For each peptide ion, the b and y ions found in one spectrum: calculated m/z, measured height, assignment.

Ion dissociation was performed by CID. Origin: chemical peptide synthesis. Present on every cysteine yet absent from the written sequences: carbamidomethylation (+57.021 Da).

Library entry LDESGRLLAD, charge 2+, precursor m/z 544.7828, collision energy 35
205.0819	15	y2
229.1183	13	b2
318.1660	5	y3
322.6899	1	y6^2
329.6614	2	b6^2
358.1609	6	b3
366.2060	4	y7^2
386.2034	7	b7^2
430.7273	32	y8^2
431.2500	82	y4
442.7455	16	b8^2
445.1929	11	b4
478.2640	100	b9^2
488.2407	30	y9^2
502.2144	12	b5
587.3511	3	y5
644.3726	18	y6
658.3155	26	b6
731.4046	24	y7
771.3995	13	b7
860.4472	25	y8
884.4836	49	b8
955.5208	11	b9
975.4742	4	y9

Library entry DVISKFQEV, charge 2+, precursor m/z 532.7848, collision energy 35
215.1026	52	b2
247.1288	14	y2
328.1867	37	b3
375.1874	10	y3
415.2187	14	b4
425.7371	73	y7^2
474.2453	63	b8^2
475.2713	2	y8^2
522.2559	18	y4
543.3137	6	b5
650.3508	14	y5
690.3821	6	b6
737.3828	79	y6
818.4407	37	b7
850.4669	100	y7
947.4833	23	b8

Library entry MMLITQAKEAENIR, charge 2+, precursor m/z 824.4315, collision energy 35
263.0883	13	b2
288.2030	1	y2
376.1723	29	b3
402.2459	14	y3
430.2352	1	y7^2
459.2510	5	b8^2
489.2564	7	b4
529.7831	2	y9^2
531.2885	12	y4
580.3069	28	y10^2
590.3041	4	b5
602.3256	41	y5
623.8121	3	b11^2
636.8489	33	y11^2
680.8336	2	b12^2
693.3910	50	y12^2
718.3626	6	b6
731.3682	58	y6
737.3756	3	b13^2
758.9113	11	y13^2
789.3997	14	b7
859.4632	62	y7
917.4947	4	b8
930.5003	69	y8
1046.5374	19	b9
1058.5588	44	y9
1117.5745	7	b10
1159.6066	100	y10
1246.6171	11	b11
1272.6907	17	y11
1360.6599	3	b12
1385.7747	7	y12
1473.7440	6	b13